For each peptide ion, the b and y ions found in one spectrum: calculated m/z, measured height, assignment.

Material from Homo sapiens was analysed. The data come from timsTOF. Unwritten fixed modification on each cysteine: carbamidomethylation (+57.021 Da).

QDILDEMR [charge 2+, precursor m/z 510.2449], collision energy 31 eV
> 306.159[3477] [y2]
> 357.177[4121] [b3]
> 435.202[5620] [y3]
> 550.229[5151] [y4]
> 663.313[10000] [y5]
> 776.397[4592] [y6]
> 891.424[2917] [y7]

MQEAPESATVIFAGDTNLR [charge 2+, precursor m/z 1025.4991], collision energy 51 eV
> 260.106[3093] [b2]
> 389.149[10000] [b3]
> 402.246[3711] [y3]
> 460.186[6133] [b4]
> 503.294[1700] [y4]
> 557.239[4846] [b5]
> 618.321[3506] [y5]
> 675.342[5205] [y6]
> 686.281[2062] [b6]
> 746.379[4485] [y7]
> 773.313[4795] [b7]
> 844.351[3401] [b8]
> 893.448[3093] [y8]
> 945.398[3660] [b9]
> 1006.532[2423] [y9]
> 1044.467[1340] [b10]
> 1105.600[3813] [y10]
> 1157.551[1907] [b11]
> 1206.648[1959] [y11]
> 1277.685[2010] [y12]
> 1304.619[3918] [b12]
> 1364.717[1289] [y13]

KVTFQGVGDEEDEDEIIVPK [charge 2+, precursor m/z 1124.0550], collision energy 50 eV
> 244.166[8589] [y2]
> 569.402[6943] [y5]
> 604.345[3176] [b5]
> 698.445[10000] [y6]
> 760.435[7412] [b7]
> 932.484[9414] [b9]
> 942.514[1059] [y8]

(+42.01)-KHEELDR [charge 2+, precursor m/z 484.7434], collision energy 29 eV
> 290.146[10000] [y2]
> 437.214[5146] [b3]
> 532.273[2673] [y4]
> 566.257[4951] [b4]
> 661.315[5547] [y5]
> 679.341[9800] [b5]
> 798.374[891] [y6]

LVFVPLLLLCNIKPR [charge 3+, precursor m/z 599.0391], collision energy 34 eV
> 272.172[5083] [y2]
> 360.228[2952] [b3]
> 400.267[4810] [y3]
> 450.758[4863] [y7++]
> 507.300[6177] [y8++]
> 513.351[4373] [y4]
> 563.842[10000] [y9++]
> 620.384[2076] [y10++]
> 627.394[2405] [y5]
> 668.910[9727] [y11++]
> 669.433[8853] [b6]
> 718.445[5464] [y12++]
> 787.424[2952] [y6]
> 791.979[3770] [y13++]
> 900.508[3005] [y7]
> 1013.592[1584] [y8]
> 1126.677[2458] [y9]
> 1239.761[1968] [y10]
> 1336.813[3005] [y11]

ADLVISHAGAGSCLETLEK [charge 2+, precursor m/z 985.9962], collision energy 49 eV
> 300.155[5654] [b3]
> 389.239[9097] [y3]
> 490.287[5083] [y4]
> 512.308[5493] [b5]
> 599.340[6968] [b6]
> 619.330[4426] [y5]
> 807.436[3770] [b8]
> 864.457[1803] [b9]
> 935.495[10000] [b10]
> 1036.498[6147] [y9]
> 1107.535[4016] [y10]
> 1164.557[5166] [y11]
> 1235.594[1639] [y12]
> 1239.579[5166] [b13]
> 1352.663[4099] [b14]
> 1459.685[5903] [y14]

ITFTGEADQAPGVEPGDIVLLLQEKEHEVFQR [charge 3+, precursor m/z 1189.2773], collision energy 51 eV
> 463.255[7549] [b4]
> 601.302[10000] [y9++]
> 649.319[5508] [b6]
> 963.442[4082] [b9]
> 1034.479[3164] [b10]
> 1188.553[5610] [b12]
> 1189.639[4285] [y20++]
> 1266.677[5000] [y22++]
> 1366.224[7144] [y24++]
> 1423.738[4897] [y25++]

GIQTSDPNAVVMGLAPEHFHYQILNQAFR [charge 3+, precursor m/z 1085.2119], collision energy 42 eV
> 299.171[6724] [b3]
> 400.219[5044] [b4]
> 487.251[9736] [b5]
> 602.278[5044] [b6]
> 884.411[8584] [b9]
> 983.479[4336] [b10]
> 992.513[5840] [y16++]
> 1021.024[10000] [y17++]
> 1082.548[6108] [b11]
> 1086.544[8232] [y18++]
> 1185.612[4160] [y20++]
> 1326.679[4070] [y23++]

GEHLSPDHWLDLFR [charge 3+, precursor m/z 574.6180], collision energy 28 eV
> 324.130[3188] [b3]
> 425.235[5786] [y6++]
> 435.271[2108] [y3]
> 437.196[5894] [b8++]
> 437.214[4055] [b4]
> 524.246[3352] [b5]
> 550.298[5566] [y4]
> 599.804[5894] [y9++]
> 643.320[3784] [y10++]
> 663.382[10000] [y5]
> 699.862[6001] [y11++]
> 736.326[5513] [b7]
> 849.462[2542] [y6]
> 873.385[5190] [b8]
> 986.521[5894] [y7]

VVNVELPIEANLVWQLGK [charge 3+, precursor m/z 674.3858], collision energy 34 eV
> 313.187[8223] [b3]
> 445.277[2888] [y4]
> 541.298[5112] [b5]
> 631.356[6558] [y5]
> 654.382[2000] [b6]
> 730.425[7002] [y6]
> 805.451[10000] [y14++]
> 957.552[7334] [y8]

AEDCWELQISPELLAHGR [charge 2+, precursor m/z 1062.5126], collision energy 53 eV
> 369.199[3845] [y3]
> 666.405[3760] [y6]
> 892.500[2393] [y8]
> 904.351[6152] [b7]
> 979.532[2222] [y9]
> 1333.759[10000] [y12]

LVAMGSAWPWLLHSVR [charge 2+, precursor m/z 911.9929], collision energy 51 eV
> 284.197[5410] [b3]
> 361.219[7349] [y3]
> 472.259[8979] [b5]
> 498.278[7959] [y4]
> 611.362[7451] [y5]
> 910.526[3062] [y7]
> 1007.578[10000] [y8]
> 1193.658[2449] [y9]
> 1264.695[5610] [y10]
> 1351.727[7754] [y11]
> 1539.789[2551] [y13]

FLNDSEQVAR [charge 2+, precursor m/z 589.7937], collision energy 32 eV
> 261.160[3208] [b2]
> 345.224[1869] [y3]
> 375.203[1993] [b3]
> 473.283[2554] [y4]
> 490.230[3521] [b4]
> 602.326[4517] [y5]
> 689.358[3428] [y6]
> 804.385[4548] [y7]
> 834.363[2617] [b7]
> 918.428[10000] [y8]
> 933.431[2399] [b8]
> 1031.512[1558] [y9]